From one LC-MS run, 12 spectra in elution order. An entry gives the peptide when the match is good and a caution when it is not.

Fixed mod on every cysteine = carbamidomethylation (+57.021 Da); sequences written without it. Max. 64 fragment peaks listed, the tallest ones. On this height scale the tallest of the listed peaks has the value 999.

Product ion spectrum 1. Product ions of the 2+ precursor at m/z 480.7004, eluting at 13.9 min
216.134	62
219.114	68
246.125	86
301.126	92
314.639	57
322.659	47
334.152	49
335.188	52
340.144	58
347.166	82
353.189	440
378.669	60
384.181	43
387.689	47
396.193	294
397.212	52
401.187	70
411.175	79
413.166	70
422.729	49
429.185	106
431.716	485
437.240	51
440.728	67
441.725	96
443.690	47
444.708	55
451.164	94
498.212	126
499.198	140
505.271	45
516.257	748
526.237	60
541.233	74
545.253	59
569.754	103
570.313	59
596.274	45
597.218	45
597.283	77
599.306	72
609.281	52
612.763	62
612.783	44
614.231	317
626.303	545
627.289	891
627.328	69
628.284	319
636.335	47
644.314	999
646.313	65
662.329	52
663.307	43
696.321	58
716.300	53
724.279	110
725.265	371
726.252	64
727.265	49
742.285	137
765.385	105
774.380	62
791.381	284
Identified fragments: {"451.164": "y3 +HS[Phospho]K", "614.231": "y4 +Y", "742.285": "y5 +Q", "219.114": "b2 +AF", "347.166": "b3 +Q", "216.134": "y2-H3PO4", "353.189": "y3-H3PO4", "516.257": "y4-H3PO4", "597.218": "y4-NH3", "644.314": "y5-H3PO4", "724.279": "y5-H2O", "725.265": "y5-NH3", "322.659": "y5-H3PO4++", "791.381": "y6-H3PO4", "396.193": "y6-H3PO4++", "716.300": "b6-H3PO4", "431.716": "prec-H3PO4++", "301.126": "internal YH", "429.185": "internal QYH"}
Sequence: AFQYHS[Phospho]K (almost certain)

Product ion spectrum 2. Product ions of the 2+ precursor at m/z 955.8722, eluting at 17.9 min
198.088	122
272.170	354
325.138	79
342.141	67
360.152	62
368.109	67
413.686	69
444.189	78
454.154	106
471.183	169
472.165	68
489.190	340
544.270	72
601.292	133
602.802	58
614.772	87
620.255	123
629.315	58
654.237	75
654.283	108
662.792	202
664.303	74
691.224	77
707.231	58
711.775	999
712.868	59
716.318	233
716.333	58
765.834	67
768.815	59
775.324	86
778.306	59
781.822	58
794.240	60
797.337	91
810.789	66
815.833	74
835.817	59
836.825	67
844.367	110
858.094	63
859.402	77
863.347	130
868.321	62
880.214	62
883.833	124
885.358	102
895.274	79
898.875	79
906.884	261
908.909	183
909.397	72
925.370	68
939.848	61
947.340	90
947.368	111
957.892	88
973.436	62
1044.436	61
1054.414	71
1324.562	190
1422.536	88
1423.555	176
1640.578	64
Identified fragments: {"272.170": "y2 +PR", "601.292": "y5 +EAE", "716.318": "y6 +D", "844.367": "y7 +Q", "973.436": "y8 +E", "1044.436": "y9 +A", "1422.536": "y12 +PNS[Phospho]", "711.775": "y12++", "360.152": "b4", "489.190": "b5 +E", "654.237": "y11-H2O++", "1324.562": "y12-H3PO4", "662.792": "y12-H3PO4++", "863.347": "y16-H3PO4++", "342.141": "b4-H2O", "471.183": "b5-H2O", "472.165": "b5-NH3", "906.884": "prec-H3PO4++", "947.368": "prec-NH3++", "707.231": "internal PNS[Phospho]AEQ"}
Sequence: SNSAEPNS[Phospho]AEQDEAEPR (highly likely)

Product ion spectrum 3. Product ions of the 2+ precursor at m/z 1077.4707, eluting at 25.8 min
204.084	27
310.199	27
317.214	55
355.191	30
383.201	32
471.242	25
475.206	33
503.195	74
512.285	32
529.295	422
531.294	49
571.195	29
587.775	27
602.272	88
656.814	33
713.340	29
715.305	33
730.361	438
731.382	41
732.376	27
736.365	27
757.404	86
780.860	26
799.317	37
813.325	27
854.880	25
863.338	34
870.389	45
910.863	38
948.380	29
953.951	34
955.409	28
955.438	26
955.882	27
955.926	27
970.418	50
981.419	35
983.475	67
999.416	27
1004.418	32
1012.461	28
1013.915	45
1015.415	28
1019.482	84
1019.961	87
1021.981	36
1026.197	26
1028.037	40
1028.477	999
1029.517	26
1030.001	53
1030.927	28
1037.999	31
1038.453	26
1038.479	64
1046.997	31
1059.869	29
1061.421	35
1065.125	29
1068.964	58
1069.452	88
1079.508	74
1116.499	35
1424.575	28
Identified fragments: {"317.214": "y3 +GIK", "529.295": "y5 +PD", "757.404": "y7 +EV", "1424.575": "y12", "999.416": "y17++", "503.195": "b4", "602.272": "b5 +V", "730.361": "b6 +K", "813.325": "b13++", "1004.418": "b17++", "471.242": "y9-H3PO4++", "713.340": "b6-NH3", "970.418": "b8-NH3", "870.389": "b15-H3PO4++", "910.863": "b15-NH3++", "955.438": "b17-H3PO4++", "475.206": "a4", "1028.477": "prec-H3PO4++", "1068.964": "prec-NH3++"}
Sequence: RDCAVKPCQS[Phospho]DEVPDGIK (almost certain)

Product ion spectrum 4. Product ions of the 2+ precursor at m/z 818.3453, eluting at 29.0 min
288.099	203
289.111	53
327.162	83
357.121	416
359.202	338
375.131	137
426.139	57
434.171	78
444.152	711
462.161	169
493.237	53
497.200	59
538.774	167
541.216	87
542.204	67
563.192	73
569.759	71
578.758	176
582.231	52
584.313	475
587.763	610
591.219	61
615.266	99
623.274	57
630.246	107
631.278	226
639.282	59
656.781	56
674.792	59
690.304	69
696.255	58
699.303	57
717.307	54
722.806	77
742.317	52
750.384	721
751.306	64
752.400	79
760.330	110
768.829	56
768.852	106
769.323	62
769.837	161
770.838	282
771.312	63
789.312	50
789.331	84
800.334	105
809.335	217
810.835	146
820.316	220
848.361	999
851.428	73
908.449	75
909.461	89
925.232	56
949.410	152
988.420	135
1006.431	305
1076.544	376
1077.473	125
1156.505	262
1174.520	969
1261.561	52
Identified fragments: {"359.202": "y3 +PSR", "584.313": "y5 +PQ", "751.306": "y6 +S[Phospho]", "848.361": "y7 +P", "949.410": "y8 +T", "1006.431": "y9 +G", "1077.473": "y10 +A", "1174.520": "y11 +P", "587.763": "y11++", "1261.561": "y12 +S", "631.278": "y12++", "674.792": "y13++ +S", "288.099": "b2 +[Acetyl]-MN", "375.131": "b3 +S", "462.161": "b4 +S", "630.246": "b6 +PA", "750.384": "y7-H3PO4", "851.428": "y8-H3PO4", "908.449": "y9-H3PO4", "988.420": "y9-H2O", "1076.544": "y11-H3PO4", "1156.505": "y11-H2O", "538.774": "y11-H3PO4++", "578.758": "y11-H2O++", "722.806": "y14-H2O++", "357.121": "b3-H2O", "444.152": "b4-H2O", "434.171": "a4", "809.335": "prec-H2O++", "289.111": "internal NSS", "327.162": "internal PAGT"}
Sequence: [Acetyl]-MNSSPAGTPS[Phospho]PQPSR (almost certain)

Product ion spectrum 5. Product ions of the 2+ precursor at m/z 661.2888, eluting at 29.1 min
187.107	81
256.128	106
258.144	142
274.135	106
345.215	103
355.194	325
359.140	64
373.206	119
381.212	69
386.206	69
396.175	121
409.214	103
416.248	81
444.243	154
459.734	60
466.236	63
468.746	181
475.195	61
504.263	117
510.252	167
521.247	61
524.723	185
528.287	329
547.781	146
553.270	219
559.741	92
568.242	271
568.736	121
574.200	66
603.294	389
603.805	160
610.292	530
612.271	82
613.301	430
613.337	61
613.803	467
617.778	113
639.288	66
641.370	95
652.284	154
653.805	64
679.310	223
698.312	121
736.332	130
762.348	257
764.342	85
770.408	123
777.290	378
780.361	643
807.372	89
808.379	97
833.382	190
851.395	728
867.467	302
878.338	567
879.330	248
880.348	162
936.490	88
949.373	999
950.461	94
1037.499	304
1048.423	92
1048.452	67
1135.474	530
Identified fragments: {"409.214": "y3 +FSR", "466.236": "y4 +G", "553.270": "y5 +S", "610.292": "y6 +G", "777.290": "y7 +S[Phospho]", "878.338": "y8 +T", "949.373": "y9 +A", "475.195": "y9++", "1048.452": "y10 +V", "524.723": "y10++", "1135.474": "y11 +S", "568.242": "y11++", "617.778": "y12++ +V", "187.107": "b2 +SV", "274.135": "b3 +S", "373.206": "b4 +V", "444.243": "b5 +A", "679.310": "y7-H3PO4", "780.361": "y8-H3PO4", "851.395": "y9-H3PO4", "950.461": "y10-H3PO4", "1037.499": "y11-H3PO4", "256.128": "b3-H2O", "355.194": "b4-H2O", "345.215": "a4", "416.248": "a5", "652.284": "prec-H2O++", "258.144": "internal SVA"}
Sequence: SVSVATS[Phospho]GSGFSR (almost certain)

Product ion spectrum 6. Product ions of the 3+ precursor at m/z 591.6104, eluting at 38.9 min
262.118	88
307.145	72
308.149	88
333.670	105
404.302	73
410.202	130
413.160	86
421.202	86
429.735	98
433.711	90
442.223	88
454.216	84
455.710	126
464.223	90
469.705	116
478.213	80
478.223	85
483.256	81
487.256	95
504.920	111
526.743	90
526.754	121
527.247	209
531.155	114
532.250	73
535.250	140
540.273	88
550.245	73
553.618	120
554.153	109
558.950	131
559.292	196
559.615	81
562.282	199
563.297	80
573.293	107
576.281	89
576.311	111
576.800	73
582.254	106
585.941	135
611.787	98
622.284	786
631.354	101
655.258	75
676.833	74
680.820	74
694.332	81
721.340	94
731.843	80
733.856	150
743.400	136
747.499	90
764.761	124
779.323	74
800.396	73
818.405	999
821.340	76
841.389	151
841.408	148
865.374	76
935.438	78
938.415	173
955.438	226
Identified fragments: {"307.145": "y2 +CK", "535.250": "y4 +LD", "622.284": "y5 +S", "818.405": "y7 +PV", "540.273": "y9++ +FN", "694.332": "b5", "841.389": "b6 +F", "421.202": "b6++", "955.438": "b7 +N", "478.223": "b7++", "526.754": "b8++ +P", "576.281": "b9++ +V", "733.856": "b12++ +SLD", "800.396": "y7-H2O", "938.415": "b7-NH3", "469.705": "b7-NH3++", "558.950": "prec-H3PO4+++", "585.941": "prec-NH3+++", "262.118": "internal FN"}
Sequence: RKS[Phospho]ELFNPVSLDCK (almost certain)

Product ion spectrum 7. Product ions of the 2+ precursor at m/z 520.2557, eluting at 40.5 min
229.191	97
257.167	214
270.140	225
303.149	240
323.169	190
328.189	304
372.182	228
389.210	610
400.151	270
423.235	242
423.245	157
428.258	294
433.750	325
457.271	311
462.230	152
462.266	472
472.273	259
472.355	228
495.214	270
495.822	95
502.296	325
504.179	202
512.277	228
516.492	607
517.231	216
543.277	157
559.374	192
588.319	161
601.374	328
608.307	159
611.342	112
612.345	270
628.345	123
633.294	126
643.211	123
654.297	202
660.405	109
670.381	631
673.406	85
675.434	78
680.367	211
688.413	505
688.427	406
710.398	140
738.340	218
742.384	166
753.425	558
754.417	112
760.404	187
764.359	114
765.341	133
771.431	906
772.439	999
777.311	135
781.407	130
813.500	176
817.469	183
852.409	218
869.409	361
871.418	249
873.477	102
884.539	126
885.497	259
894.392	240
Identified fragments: {"389.210": "y3 +NQK", "502.296": "y4 +I", "601.374": "y5 +V", "869.409": "y7 +TS[Phospho]", "765.341": "b7", "372.182": "y3-NH3", "670.381": "y6-H3PO4", "771.431": "y7-H3PO4", "633.294": "b6-H2O"}
Sequence: GLTS[Phospho]VINQK (highly likely); else GLT[Phospho]SVINQK (less likely)
The site of the modification is ambiguous.

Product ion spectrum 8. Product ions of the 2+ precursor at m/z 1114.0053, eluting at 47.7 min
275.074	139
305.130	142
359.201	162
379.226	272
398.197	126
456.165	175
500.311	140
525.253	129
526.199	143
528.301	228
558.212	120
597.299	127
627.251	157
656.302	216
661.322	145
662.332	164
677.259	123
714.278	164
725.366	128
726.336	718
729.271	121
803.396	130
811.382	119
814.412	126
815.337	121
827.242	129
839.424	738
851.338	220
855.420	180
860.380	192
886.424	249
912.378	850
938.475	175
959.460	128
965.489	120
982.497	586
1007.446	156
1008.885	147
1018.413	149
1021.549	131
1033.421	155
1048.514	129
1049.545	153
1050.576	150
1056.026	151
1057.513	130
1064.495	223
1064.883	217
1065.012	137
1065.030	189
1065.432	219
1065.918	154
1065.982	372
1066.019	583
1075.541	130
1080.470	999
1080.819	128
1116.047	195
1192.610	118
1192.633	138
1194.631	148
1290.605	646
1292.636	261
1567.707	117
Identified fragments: {"359.201": "y3 +PSR", "526.199": "y4 +S[Phospho]", "627.251": "y5 +T", "714.278": "y6 +S", "912.378": "y8 +PT", "1080.470": "y10 +PA", "1290.605": "y12 +PL", "982.497": "y10-H3PO4", "1192.633": "y12-H3PO4", "726.336": "b7-H3PO4", "839.424": "b8-H3PO4", "1065.012": "prec-H3PO4++"}
Sequence: ALEQSQS[Phospho]LPLPAPTSTS[Phospho]PSR (about even); else ALEQS[Phospho]QSLPLPAPTSTS[Phospho]PSR (less likely)
The site of the modification is ambiguous.

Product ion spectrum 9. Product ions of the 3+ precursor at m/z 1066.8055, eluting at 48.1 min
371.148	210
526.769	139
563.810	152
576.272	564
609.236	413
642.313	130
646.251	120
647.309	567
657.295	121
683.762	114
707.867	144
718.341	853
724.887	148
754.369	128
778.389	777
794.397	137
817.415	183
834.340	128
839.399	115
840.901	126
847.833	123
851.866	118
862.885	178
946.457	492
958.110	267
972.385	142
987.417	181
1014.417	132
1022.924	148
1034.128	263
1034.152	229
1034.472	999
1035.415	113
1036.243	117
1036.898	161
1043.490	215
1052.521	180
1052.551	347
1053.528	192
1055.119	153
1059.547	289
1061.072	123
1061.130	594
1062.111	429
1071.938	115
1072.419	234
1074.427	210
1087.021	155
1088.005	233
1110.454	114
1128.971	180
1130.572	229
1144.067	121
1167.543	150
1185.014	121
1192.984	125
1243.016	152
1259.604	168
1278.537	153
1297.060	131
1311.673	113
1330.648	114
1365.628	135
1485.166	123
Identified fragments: {"642.313": "y5", "1052.551": "y9", "526.769": "y9++", "1167.543": "y10 +D", "1043.490": "y19++", "1087.021": "y20++ +S", "1365.628": "y25++", "1034.472": "y19-H2O++", "371.148": "b4-H3PO4", "1034.152": "prec-H3PO4+++", "1061.130": "prec-NH3+++"}
Sequence: TEAS[Phospho]PESMLSPSHGSNPIEDPLEAETQHK (about even); else T[Phospho]EASPESMLSPSHGSNPIEDPLEAETQHK (less likely)
The site of the modification is ambiguous.

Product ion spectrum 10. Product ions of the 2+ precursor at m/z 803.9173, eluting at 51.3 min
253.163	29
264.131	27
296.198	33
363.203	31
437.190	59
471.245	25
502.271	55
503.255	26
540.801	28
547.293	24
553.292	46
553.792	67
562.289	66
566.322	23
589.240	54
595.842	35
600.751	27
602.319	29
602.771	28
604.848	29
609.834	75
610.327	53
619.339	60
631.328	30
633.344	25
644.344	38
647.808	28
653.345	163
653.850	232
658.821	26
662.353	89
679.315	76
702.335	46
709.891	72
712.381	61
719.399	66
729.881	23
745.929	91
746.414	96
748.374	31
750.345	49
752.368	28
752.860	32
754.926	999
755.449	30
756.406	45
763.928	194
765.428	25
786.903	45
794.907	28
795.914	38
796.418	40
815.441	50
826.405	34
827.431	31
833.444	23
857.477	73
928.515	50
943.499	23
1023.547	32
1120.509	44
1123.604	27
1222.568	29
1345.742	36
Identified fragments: {"502.271": "y5", "857.477": "y8 +LLE", "928.515": "y9 +A", "437.190": "b3 +IRS[Phospho]", "679.315": "b5 +IE", "750.345": "b6 +A", "553.292": "b9++ +LLE", "253.163": "b2-NH3", "754.926": "prec-H3PO4++", "794.907": "prec-H2O++"}
Sequence: IRS[Phospho]IEALLEAGQAR (highly likely)

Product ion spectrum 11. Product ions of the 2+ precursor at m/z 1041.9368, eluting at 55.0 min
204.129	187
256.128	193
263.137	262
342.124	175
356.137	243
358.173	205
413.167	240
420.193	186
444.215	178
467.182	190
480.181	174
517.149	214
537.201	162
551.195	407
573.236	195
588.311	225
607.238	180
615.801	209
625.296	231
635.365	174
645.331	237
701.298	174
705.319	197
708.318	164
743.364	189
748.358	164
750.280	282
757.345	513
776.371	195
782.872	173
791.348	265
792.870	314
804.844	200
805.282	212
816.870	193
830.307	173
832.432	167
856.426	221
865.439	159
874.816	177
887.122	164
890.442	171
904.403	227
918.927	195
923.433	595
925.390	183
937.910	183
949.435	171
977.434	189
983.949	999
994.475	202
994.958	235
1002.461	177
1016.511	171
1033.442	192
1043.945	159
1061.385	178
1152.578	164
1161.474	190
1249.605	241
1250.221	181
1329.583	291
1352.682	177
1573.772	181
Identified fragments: {"645.331": "y5", "776.371": "y6 +M", "923.433": "y7 +F", "413.167": "b4", "1061.385": "b10", "615.801": "y10-H2O++", "743.364": "y13-H3PO4++", "1033.442": "prec-NH3++"}
Sequence: APEDSS[Phospho]PAPEVFMNQLDR (more likely than not); else APEDS[Phospho]SPAPEVFMNQLDR (less likely)
The site of the modification is ambiguous.

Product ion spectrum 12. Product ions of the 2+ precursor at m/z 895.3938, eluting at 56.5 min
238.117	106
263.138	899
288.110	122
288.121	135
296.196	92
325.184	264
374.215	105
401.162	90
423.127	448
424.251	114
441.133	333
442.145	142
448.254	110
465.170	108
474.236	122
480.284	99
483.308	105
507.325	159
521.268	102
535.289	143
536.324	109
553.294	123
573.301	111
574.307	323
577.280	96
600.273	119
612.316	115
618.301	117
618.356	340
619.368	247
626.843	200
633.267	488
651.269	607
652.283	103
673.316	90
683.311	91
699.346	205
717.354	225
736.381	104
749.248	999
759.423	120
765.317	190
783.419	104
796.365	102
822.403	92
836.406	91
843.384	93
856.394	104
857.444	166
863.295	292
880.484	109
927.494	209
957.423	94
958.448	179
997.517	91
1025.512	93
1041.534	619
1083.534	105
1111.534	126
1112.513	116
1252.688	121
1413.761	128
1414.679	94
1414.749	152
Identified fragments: {"749.248": "y6", "863.295": "y7 +N", "573.301": "b5", "717.354": "b7 +GS", "927.494": "b9 +PL", "1041.534": "b10 +N", "441.133": "y4-H3PO4", "651.269": "y6-H3PO4", "765.317": "y7-H3PO4", "296.196": "b3-H2O", "424.251": "b4-H2O", "612.316": "b6-H2O", "699.346": "b7-H2O", "325.184": "internal PLN", "474.236": "internal LTQM"}
Sequence: VLTQMGSPLNPIS[Phospho]S[Phospho]VS (about even); else VLTQMGSPLNPIS[Phospho]SVS[Phospho] (less likely); else VLTQMGSPLNPISS[Phospho]VS[Phospho] (less likely)
The site of the modification is ambiguous.

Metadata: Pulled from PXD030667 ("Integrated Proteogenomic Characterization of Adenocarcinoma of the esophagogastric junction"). The sample originates from Homo sapiens. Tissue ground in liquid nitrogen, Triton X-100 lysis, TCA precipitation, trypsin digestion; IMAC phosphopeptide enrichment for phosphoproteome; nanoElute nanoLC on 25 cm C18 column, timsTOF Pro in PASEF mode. Cleavage enzyme: trypsin.